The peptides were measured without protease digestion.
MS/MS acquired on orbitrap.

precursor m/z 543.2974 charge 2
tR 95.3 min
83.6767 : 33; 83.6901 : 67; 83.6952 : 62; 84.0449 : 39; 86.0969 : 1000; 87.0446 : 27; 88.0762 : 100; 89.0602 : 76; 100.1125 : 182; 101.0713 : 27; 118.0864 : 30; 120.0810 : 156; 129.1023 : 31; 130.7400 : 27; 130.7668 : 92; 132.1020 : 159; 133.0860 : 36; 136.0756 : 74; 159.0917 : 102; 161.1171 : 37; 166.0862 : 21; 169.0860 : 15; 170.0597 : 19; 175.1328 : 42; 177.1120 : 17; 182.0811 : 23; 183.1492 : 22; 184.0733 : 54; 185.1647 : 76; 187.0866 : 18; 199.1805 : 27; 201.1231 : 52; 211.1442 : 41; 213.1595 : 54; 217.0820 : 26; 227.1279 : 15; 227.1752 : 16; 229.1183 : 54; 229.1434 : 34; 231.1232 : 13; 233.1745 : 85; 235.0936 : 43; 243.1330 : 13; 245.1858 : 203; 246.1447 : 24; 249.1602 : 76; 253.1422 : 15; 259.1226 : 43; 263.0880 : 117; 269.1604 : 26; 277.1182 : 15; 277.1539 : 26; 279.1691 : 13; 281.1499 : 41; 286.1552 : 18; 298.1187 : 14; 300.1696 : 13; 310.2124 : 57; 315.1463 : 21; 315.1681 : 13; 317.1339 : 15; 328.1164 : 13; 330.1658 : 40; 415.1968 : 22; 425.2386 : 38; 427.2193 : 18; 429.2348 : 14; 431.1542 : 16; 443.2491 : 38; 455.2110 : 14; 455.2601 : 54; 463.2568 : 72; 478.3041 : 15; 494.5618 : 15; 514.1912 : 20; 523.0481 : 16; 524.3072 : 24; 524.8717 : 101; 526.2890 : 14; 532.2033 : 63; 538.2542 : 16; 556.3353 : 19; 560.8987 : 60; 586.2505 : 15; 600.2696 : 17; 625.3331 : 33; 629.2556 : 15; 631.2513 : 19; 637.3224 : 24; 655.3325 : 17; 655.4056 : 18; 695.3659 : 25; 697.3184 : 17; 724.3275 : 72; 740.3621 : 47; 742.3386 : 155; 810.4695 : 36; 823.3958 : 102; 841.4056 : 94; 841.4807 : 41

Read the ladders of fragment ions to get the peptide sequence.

At charge 2+, a precursor m/z of 543.2974 gives a neutral mass of 1084.580 Da.

b ladder, starting at 1.007 for a proton, read from the N-terminus:
b ion 431.1542: +430.1469 = residues left unassigned
b ion 532.2033: +101.0491 = T
b ion 629.2556: +97.0523 = P
b ion 742.3386: +113.0830 = L/I
b ion 841.4056: +99.0670 = V
Spacing between the final b ion and MH+ minus water: 226.17 = maybe L/I + L/I

Putting the steps together: [430.1469]TPLV[226.17]. This is not a full sequence. L = Leu or Ile.

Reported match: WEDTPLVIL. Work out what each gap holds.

430.1469 = WED (calculated 430.149)
226.17 = IL (calculated 226.168)
Whole peptide: calculated 1084.580 Da, measured 1084.580.

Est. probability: 0.99
Assignments: 132.1020 = y1; 245.1858 = y2; 431.1542 = b3; 532.2033 = b4; 629.2556 = b5; 742.3386 = b6; 841.4056 = b7; 227.1752 = y2-H2O; 298.1187 = b2-H2O; 514.1912 = b4-H2O; 724.3275 = b6-H2O; 823.3958 = b7-H2O; 310.2124 = int. PLV; 427.2193 = int. DTPL; 84.0449 = imm(E-H2O); 86.0969 = imm(L/I); 159.0917 = imm(W)